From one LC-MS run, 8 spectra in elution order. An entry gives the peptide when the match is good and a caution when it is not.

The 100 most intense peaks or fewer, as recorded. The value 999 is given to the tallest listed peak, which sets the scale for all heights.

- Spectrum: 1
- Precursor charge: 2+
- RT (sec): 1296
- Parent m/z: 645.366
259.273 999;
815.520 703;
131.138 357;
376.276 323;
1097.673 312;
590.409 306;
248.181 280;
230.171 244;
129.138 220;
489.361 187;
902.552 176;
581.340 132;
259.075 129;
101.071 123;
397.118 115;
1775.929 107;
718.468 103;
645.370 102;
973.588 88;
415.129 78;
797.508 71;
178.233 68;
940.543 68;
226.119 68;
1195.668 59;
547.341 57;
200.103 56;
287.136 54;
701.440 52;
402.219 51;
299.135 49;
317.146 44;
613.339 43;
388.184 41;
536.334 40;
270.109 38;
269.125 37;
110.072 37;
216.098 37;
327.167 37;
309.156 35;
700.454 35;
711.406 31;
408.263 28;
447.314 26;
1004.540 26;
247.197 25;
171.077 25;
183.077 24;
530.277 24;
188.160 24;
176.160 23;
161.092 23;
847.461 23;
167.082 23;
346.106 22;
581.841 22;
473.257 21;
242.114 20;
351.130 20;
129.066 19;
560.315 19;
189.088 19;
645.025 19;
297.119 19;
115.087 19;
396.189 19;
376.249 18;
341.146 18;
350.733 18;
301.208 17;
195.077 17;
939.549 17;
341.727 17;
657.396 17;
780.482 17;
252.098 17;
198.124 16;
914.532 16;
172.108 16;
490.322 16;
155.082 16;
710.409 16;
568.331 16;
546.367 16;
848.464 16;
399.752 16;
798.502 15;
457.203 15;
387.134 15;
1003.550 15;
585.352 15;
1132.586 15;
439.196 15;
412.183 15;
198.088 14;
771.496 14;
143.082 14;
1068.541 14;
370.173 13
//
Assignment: TSQASPQTIK[TMT6plex]
Match probability: 0.99
Chemical formula: C52[13C]4H97N14[15N]O19
Organism: Bacillus subtilis
Precursor neutral mass: 1288.717 Da
What each peak is: imm(Q) = 101.071; tag reporter = 129.138; tag reporter = 131.138; a2 = 161.092; b2-H2O = 171.077; b2 = 189.088; tag ion = 230.171; internal-SQA-H2O = 269.125; internal-SQA = 287.136; b3-H2O = 299.135; internal-PQT-H2O = 309.156; b3 = 317.146; internal-PQT = 327.167; b4-H2O = 370.173; y1 = 376.276; b4 = 388.184; y5-NH3^2+ = 399.752; y5^2+ = 408.263; b5-H2O = 457.203; y2 = 489.361; y3 = 590.409; precursor^2+ = 645.370; y4-H2O = 700.454; y4-NH3 = 701.440; y4 = 718.468; y5-H2O = 797.508; y5-NH3 = 798.502; y5 = 815.520; y6 = 902.552; y7 = 973.588

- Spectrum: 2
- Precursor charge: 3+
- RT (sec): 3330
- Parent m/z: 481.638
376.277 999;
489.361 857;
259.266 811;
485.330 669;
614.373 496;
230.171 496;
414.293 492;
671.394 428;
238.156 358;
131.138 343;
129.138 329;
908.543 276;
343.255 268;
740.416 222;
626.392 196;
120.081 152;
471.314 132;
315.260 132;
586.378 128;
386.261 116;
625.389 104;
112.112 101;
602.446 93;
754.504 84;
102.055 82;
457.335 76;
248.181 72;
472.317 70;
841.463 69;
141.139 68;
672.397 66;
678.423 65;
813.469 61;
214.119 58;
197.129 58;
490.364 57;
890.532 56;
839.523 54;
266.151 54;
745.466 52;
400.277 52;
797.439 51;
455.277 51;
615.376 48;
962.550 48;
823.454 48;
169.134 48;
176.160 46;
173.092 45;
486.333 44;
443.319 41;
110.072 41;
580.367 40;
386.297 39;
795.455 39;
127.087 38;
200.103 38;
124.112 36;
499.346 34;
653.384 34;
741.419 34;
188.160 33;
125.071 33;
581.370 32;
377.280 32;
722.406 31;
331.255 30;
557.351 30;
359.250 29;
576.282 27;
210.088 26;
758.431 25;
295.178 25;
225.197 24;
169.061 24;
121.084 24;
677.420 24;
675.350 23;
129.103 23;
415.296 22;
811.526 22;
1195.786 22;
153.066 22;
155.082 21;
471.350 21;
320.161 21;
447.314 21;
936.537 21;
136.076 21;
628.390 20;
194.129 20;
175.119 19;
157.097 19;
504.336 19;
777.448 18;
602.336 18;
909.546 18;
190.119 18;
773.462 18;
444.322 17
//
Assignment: [TMT6plex]-IAAEGS[Dehydrated]TLIK[TMT6plex]
Match probability: 0.55
Also possible: [TMT6plex]-IAAEGST[Dehydrated]LIK[TMT6plex], 0.35
The fragments leave the site open.
Organism: Bacillus subtilis
Precursor neutral mass: 1441.892 Da
What each peak is (first sequence): imm(E) = 102.055; tag reporter = 129.138; tag reporter = 131.138; tag ion = 230.171; a1 = 315.260; b1 = 343.255; y1-NH3 = 359.250; y1 = 376.277; y1 iso1 = 377.280; a2 = 386.297; b2 = 414.293; b2 iso1 = 415.296; a3 = 457.335; y2-H2O = 471.350; b3 = 485.330; b3 iso1 = 486.333; y2 = 489.361; y2 iso1 = 490.364; a4 = 586.378; y3 = 602.446; b4 = 614.373; b4 iso1 = 615.376; b5-H2O = 653.384; b5 = 671.394; b5 iso1 = 672.397; b6-H2O = 722.406; b6 = 740.416; b6 iso1 = 741.419; y5-H2O = 754.504; y6-H2O = 811.526; a7 = 813.469; b7-H2O = 823.454; b7 = 841.463; b8-H2O = 936.537

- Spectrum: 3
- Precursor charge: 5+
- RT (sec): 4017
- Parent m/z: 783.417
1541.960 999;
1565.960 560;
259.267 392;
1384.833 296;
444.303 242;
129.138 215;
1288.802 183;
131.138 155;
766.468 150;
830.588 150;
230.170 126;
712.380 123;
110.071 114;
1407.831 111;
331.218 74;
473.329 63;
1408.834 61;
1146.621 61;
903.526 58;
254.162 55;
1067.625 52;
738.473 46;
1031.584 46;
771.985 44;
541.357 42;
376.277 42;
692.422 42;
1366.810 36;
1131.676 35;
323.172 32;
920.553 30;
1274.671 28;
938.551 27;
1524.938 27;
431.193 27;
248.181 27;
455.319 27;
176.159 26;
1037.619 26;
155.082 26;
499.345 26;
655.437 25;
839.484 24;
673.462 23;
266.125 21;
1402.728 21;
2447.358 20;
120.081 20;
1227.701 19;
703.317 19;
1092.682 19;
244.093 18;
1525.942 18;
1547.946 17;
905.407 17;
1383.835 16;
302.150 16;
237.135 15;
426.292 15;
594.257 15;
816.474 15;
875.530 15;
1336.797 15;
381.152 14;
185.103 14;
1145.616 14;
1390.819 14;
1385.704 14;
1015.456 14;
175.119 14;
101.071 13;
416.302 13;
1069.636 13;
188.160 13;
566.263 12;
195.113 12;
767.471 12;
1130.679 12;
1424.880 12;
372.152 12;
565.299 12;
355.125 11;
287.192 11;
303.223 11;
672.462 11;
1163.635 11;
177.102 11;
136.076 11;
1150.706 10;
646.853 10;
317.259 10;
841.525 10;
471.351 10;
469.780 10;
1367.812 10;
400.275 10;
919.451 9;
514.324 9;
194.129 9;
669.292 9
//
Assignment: [TMT6plex]-TLPPQHQN[Deamidated]QQPGFEYLM[Oxidation]DPRPVFDK[TMT6plex]PK[TMT6plex] with an M+1 precursor
Match probability: 0.80
Also possible: something unlisted, 0.20
Precursor neutral mass: 3912.049 Da (M+1 peak)
What each peak is: imm(Q) = 101.071; imm(H) = 110.071; imm(F) = 120.081; tag reporter = 129.138; tag reporter = 131.138; imm(Y) = 136.076; internal-PG = 155.082; internal-PP = 195.113; tag ion = 230.170; internal-QN[Deamidated] = 244.093; internal-PR = 254.162; internal-QH = 266.125; internal-PGF = 302.150; a1 = 303.223; internal-PPQ = 323.172; b1 = 331.218; internal-QN[Deamidated]Q = 372.152; y1 = 376.277; internal-HQN[Deamidated] = 381.152; b2-H2O = 426.292; internal-PGFE = 431.193; b2 = 444.303; y2-H2O = 455.319; y2 = 473.329; b3 = 541.357; b8-NH3^2+ = 565.299; internal-PGFEY = 594.257; internal-PPQHQN[Deamidated] = 703.317; internal-PRPVFD = 712.380; a5 = 738.473; b5 = 766.468; b5 iso1 = 767.471; y3 = 830.588; a6 = 875.530; b6 = 903.526; b7 = 1031.584; y5 = 1092.682; b8 = 1146.621; b9 = 1274.671; y7 = 1288.802; b10-NH3 = 1385.704; b10 = 1402.728; y9-NH3 = 1524.938; y9-NH3 iso1 = 1525.942; y9 = 1541.960

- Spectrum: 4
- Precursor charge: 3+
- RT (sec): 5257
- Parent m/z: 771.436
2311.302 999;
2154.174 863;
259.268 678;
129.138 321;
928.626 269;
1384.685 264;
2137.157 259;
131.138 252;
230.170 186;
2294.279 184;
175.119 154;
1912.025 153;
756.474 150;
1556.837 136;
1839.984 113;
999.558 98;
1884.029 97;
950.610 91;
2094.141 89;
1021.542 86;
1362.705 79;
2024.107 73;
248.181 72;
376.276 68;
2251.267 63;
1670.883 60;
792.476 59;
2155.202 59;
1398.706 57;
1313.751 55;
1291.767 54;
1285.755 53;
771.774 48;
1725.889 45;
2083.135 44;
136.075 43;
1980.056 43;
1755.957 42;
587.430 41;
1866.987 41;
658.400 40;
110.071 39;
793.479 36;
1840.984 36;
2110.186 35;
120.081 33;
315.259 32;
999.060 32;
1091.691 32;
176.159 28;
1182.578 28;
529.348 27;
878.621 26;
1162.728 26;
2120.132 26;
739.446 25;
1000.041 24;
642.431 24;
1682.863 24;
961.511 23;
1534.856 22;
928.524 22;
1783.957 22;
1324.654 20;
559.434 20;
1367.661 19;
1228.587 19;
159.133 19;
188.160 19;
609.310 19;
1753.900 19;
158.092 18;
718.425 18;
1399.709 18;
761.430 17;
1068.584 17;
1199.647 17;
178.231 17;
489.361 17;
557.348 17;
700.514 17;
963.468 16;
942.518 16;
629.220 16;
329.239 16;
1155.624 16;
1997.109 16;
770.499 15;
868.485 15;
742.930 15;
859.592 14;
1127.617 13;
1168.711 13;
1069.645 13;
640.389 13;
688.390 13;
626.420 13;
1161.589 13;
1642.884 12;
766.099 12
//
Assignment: [TMT6plex]-K[TMT6plex]LLDYAEAGDNIGALLR plus a sodium ion in place of a proton (+21.982 Da), site not determined
Match probability: 0.90
Organism: Bacillus subtilis
Precursor neutral mass: 2311.286 Da
What each peak is: tag reporter = 129.138; tag reporter = 131.138; imm(Y) = 136.075; y1-NH3 = 158.092; y1 = 175.119; tag ion = 230.170; y5 = 529.348; a1 = 559.434; b1 = 587.430; y6 = 642.431; b2 = 700.514; y7-NH3 = 739.446; y7 = 756.474; y9 = 928.524; b4 = 928.626; y10 = 999.558; b5 = 1091.691; b6 = 1162.728; a7 = 1285.755; b7 = 1313.751; y13-NH3 = 1367.661; y13 = 1384.685; b10 = 1556.837; a11 = 1642.884; b11 = 1670.883; y16 = 1725.889; b12 = 1783.957; a14 = 1884.029; b14 = 1912.025

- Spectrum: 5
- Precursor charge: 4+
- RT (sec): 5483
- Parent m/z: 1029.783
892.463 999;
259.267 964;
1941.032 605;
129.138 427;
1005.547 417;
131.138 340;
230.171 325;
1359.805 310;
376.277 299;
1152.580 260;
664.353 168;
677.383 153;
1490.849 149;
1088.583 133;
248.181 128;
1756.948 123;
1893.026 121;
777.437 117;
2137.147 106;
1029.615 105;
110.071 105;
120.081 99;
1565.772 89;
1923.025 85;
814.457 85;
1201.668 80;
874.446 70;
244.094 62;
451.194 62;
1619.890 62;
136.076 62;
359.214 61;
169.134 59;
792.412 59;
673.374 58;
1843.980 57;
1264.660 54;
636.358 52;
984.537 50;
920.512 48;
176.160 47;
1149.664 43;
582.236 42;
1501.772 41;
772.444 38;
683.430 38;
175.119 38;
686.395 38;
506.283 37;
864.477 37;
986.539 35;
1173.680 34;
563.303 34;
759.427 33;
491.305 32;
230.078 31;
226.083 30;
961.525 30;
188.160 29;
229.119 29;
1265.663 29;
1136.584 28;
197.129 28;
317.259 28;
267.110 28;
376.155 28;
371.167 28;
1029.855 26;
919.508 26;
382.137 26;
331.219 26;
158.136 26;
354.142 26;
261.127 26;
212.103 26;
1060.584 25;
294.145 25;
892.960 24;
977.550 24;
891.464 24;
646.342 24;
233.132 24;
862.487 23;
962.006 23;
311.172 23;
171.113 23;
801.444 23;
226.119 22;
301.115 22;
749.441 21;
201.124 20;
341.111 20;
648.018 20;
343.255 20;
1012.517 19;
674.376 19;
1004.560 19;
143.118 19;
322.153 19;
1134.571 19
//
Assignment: [TMT6plex]-EFGTLDIM[Oxidation]IN[Deamidated]NAGLENPVPSHEMPLK[TMT6plex]DWDK[TMT6plex] with an M+1 precursor
Match probability: 0.65
Also possible: [TMT6plex]-EFGTLDIM[Oxidation]INNAGLEN[Deamidated]PVPSHEMPLK[TMT6plex]DWDK[TMT6plex] with an M+1 precursor, 0.10; [TMT6plex]-EFGTLDIM[Oxidation]INN[Deamidated]AGLEN[Deamidated]PVPSHEMPLK[TMT6plex]DWDK[TMT6plex], 0.05; [TMT6plex]-EFGTLDIM[Oxidation]IN[Deamidated]NAGLEN[Deamidated]PVPSHEMPLK[TMT6plex]DWDK[TMT6plex], 0.05
Organism: Bacillus subtilis
Precursor neutral mass: 4115.103 Da (M+1 peak)
What each peak is (first sequence): imm(H) = 110.071; imm(F) = 120.081; tag reporter = 129.138; tag reporter = 131.138; internal-GL-CO = 143.118; internal-PV-CO = 169.134; internal-GL = 171.113; internal-PV = 197.129; internal-LD-CO = 201.124; internal-NP = 212.103; internal-EN-H2O = 226.083; internal-LD = 229.119; internal-N[Deamidated]N = 230.078; tag ion = 230.171; internal-IM[Oxidation]-CO = 233.132; internal-EN = 244.094; internal-IM[Oxidation] = 261.127; internal-HE = 267.110; internal-N[Deamidated]NA = 301.115; internal-NPV = 311.172; internal-PSH = 322.153; a1 = 331.219; internal-SHE = 354.142; b1 = 359.214; internal-DIM[Oxidation] = 376.155; y1 = 376.277; internal-PSHE = 451.194; y2 = 491.305; b2 = 506.283; b3 = 563.303; internal-PSHEM = 582.236; a4 = 636.358; b4-H2O = 646.342; b4 = 664.353; y3 = 677.383; internal-PLK[TMT6plex]D = 683.430; a5 = 749.441; b5-H2O = 759.427; b5 = 777.437; y4 = 792.412; y9-H2O^2+ = 801.444; b6-H2O = 874.446; b6 = 892.463; a7 = 977.550; internal-PLK[TMT6plex]DWD = 984.537; b7 = 1005.547; b8-CH4SO = 1088.583; b8-H2O = 1134.571; y5 = 1149.664; b8 = 1152.580; b9-CH4SO = 1201.668; y7 = 1359.805; y8 = 1490.849; b12-CH4SO = 1501.772; b12 = 1565.772; y9 = 1619.890; y10 = 1756.948; y11 = 1843.980; y12-H2O = 1923.025; y12 = 1941.032; y14 = 2137.147

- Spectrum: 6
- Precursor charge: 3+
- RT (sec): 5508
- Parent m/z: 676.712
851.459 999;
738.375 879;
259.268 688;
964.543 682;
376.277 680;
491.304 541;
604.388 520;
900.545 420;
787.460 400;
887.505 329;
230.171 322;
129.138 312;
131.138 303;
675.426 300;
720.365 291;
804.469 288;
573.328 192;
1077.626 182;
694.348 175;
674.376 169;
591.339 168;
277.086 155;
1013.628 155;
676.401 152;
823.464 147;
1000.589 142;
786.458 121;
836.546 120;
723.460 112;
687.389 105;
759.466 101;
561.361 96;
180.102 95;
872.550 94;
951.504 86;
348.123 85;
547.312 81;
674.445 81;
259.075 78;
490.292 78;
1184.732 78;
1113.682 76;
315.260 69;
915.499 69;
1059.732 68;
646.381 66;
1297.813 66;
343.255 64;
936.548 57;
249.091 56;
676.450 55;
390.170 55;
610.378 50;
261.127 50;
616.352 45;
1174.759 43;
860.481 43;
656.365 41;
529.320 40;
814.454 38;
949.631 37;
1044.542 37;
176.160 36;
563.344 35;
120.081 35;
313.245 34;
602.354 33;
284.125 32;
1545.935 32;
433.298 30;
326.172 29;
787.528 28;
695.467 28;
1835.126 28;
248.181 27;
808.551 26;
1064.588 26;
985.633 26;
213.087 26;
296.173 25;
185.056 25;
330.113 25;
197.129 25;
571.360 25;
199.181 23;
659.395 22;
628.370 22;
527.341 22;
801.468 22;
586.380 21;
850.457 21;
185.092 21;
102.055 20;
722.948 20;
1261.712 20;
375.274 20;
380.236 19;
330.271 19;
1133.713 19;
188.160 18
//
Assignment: [TMT6plex]-IM[Dioxidation]TMLLIM[Oxidation]EALDK[TMT6plex]
Match probability: 0.65
Also possible: [TMT6plex]-IMTM[Dioxidation]LLIM[Oxidation]EALDK[TMT6plex], 0.25
The fragments leave the site open.
Organism: Bacillus subtilis
Precursor neutral mass: 2027.114 Da
What each peak is (first sequence): imm(E) = 102.055; tag reporter = 129.138; tag reporter = 131.138; tag ion = 230.171; internal-M[Oxidation]E-CO = 249.091; internal-M[Oxidation]E-H2O = 259.075; internal-IM[Oxidation] = 261.127; internal-M[Oxidation]E = 277.086; a1 = 315.260; internal-M[Oxidation]EA-H2O = 330.113; b1 = 343.255; internal-M[Oxidation]EA = 348.123; y1 = 376.277; internal-IM[Oxidation]E = 390.170; y2 = 491.304; y3-H2O = 586.380; y3 = 604.388; b4-H2O = 720.365; b4 = 738.375; y5-H2O = 786.458; y5 = 804.469; a5 = 823.464; b5 = 851.459; y6-CH4SO = 887.505; a6 = 936.548; y6 = 951.504; b6 = 964.543; y7-CH4SO = 1000.589; y7 = 1064.588; b7 = 1077.626; y8-CH4SO = 1113.682

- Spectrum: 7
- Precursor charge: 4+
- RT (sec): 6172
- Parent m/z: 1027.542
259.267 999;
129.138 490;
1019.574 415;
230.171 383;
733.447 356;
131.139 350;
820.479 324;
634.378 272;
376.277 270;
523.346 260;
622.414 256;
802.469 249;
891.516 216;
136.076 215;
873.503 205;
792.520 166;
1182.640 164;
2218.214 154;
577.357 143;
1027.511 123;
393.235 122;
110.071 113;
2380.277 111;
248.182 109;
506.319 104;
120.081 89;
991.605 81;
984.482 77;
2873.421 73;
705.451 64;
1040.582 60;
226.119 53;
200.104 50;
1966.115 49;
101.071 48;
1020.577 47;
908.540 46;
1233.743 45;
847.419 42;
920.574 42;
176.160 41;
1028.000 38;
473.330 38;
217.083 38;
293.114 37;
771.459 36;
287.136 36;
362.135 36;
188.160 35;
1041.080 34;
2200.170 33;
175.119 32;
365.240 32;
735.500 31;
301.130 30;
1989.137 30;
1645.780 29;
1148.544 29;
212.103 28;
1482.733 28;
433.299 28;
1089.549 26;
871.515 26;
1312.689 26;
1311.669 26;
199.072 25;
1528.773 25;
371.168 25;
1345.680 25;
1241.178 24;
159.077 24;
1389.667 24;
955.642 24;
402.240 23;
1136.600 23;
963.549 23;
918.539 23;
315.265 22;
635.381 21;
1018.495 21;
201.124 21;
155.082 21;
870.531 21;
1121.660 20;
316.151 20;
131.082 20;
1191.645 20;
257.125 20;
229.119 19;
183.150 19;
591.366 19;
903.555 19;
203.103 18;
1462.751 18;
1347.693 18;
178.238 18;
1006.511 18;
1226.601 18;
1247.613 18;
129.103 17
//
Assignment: [TMT6plex]-YLAGVSAQYESEVVYHN[Deamidated]MK[TMT6plex]EDLEAQGIVFK[TMT6plex] with an M+1 precursor
Match probability: 0.45
Also possible: [TMT6plex]-YLAGVSAQYESEVVYHNMK[TMT6plex]EDLEAQGIVFK[TMT6plex] with an M+2 precursor, 0.40
The extra dalton could be deamidation or an isotope peak.
Organism: Bacillus subtilis
Precursor neutral mass: 4106.139 Da (M+1 peak)
What each peak is (first sequence): imm(Q) = 101.071; imm(H) = 110.071; imm(F) = 120.081; tag reporter = 129.138; internal-SA-CO = 131.082; tag reporter = 131.139; imm(Y) = 136.076; internal-SA = 159.077; internal-ES-H2O = 199.072; internal-AQ = 200.104; internal-EV-CO = 201.124; internal-ES = 217.083; internal-EV = 229.119; tag ion = 230.171; internal-AQG = 257.125; internal-SAQ = 287.136; internal-YE = 293.114; internal-YH = 301.130; internal-SEV = 316.151; a1 = 365.240; y1 = 376.277; b1 = 393.235; b2 = 506.319; y2 = 523.346; b3 = 577.357; y3 = 622.414; b4 = 634.378; b4 iso1 = 635.381; a5 = 705.451; b5 = 733.447; y4 = 735.500; y5 = 792.520; b6-H2O = 802.469; b6 = 820.479; b7-H2O = 873.503; b7 = 891.516; y6-NH3 = 903.555; y6 = 920.574; b8 = 1019.574; b8 iso1 = 1020.577; b9 = 1182.640; y9 = 1233.743; y21^2+ = 1462.751; y13 = 1966.115; y15 = 2218.214; b21 = 2873.421

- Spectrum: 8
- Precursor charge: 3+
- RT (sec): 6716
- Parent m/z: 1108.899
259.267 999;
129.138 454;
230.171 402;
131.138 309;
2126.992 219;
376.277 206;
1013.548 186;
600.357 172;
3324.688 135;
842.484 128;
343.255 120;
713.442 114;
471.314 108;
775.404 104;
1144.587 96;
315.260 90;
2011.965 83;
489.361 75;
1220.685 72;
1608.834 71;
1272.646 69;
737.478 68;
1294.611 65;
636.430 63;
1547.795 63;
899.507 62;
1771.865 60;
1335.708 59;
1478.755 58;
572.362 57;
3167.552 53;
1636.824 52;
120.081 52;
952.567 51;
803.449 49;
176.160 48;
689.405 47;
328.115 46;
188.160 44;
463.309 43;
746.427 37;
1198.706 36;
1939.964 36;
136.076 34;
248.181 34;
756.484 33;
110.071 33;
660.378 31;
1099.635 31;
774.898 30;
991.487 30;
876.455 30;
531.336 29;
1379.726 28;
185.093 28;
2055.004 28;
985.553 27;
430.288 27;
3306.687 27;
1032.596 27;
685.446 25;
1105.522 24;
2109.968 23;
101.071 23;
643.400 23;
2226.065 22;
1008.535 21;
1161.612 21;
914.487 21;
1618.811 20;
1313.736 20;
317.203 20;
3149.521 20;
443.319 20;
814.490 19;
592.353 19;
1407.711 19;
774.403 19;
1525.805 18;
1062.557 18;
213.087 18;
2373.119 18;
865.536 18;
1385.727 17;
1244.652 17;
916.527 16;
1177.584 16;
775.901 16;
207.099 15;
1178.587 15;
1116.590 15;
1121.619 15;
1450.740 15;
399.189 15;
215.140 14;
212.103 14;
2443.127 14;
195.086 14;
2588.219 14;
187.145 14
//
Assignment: [TMT6plex]-LQELEGNMQIAASYPDDVFSQTFLK[TMT6plex] with a sodium ion in place of a proton (+21.982 Da) (unlocalised)
Match probability: 0.90
Organism: Bacillus subtilis
Precursor neutral mass: 3323.675 Da
What each peak is: imm(Q) = 101.071; imm(F) = 120.081; tag reporter = 129.138; tag reporter = 131.138; imm(Y) = 136.076; tag ion = 230.171; a1 = 315.260; b1 = 343.255; y1 = 376.277; a2 = 443.319; b2 = 471.314; y2 = 489.361; a3 = 572.362; b3 = 600.357; y3 = 636.430; a4 = 685.446; b4 = 713.442; y4 = 737.478; y11^2+ = 774.403; y11^2+ iso1 = 774.898; a5 = 814.490; b5 = 842.484; y5 = 865.536; b6 = 899.507; y6 = 952.567; a7 = 985.553; b7 = 1013.548; y7 = 1099.635; a8 = 1116.590; b8 = 1144.587; y8 = 1198.706; a9 = 1244.652; b9 = 1272.646; y9 = 1313.736; b10 = 1385.727; y10 = 1450.740; y11 = 1547.795; y15 = 1939.964; b16 = 2011.965; b17-NH3 = 2109.968; b17 = 2126.992; b18 = 2226.065; b19 = 2373.119; b20-NH3 = 2443.127; b21 = 2588.219; precursor = 3324.688

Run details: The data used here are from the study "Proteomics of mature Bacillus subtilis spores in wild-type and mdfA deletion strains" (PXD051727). Species sampled: Bacillus subtilis PY79. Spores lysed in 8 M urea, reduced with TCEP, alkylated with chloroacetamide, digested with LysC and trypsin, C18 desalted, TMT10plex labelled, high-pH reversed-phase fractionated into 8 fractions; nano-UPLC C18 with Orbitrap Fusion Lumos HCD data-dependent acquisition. The sample was digested using trypsin.